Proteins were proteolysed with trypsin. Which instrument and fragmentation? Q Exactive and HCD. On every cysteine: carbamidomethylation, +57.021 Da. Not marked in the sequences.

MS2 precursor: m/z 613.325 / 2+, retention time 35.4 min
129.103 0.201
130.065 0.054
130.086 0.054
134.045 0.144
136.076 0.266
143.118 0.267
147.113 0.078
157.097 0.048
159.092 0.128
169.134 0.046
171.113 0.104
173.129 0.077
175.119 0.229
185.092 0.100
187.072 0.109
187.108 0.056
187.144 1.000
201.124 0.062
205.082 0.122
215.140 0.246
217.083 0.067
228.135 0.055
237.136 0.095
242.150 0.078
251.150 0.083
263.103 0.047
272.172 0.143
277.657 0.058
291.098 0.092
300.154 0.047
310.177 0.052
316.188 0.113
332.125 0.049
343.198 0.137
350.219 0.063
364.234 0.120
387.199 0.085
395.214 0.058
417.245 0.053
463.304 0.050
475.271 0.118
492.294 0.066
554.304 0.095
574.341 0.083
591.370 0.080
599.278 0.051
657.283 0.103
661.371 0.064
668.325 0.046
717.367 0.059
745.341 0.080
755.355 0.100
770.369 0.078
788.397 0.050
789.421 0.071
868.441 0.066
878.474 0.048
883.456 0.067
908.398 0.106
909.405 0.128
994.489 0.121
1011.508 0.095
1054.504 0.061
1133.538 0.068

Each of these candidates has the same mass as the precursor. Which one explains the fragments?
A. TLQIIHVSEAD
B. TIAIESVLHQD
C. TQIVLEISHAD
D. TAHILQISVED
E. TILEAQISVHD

Answer: A, TLQIIHVSEAD. Counting the matched b and y ions gives 8 for A, 3 for B, 4 for C, 1 for D and 3 for E.

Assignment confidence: 99%
Identified fragments: 134.045 y1 | 187.072 y2-H2O | 187.144 a2 | 205.082 y2 | 215.140 b2 | 343.198 b3 | 350.219 internal IHV | 364.234 internal IIH | 463.304 internal IIHV | 492.294 internal QIIH | 657.283 y6 | 770.369 y7 | 883.456 y8 | 994.489 y9-NH3 | 1011.508 y9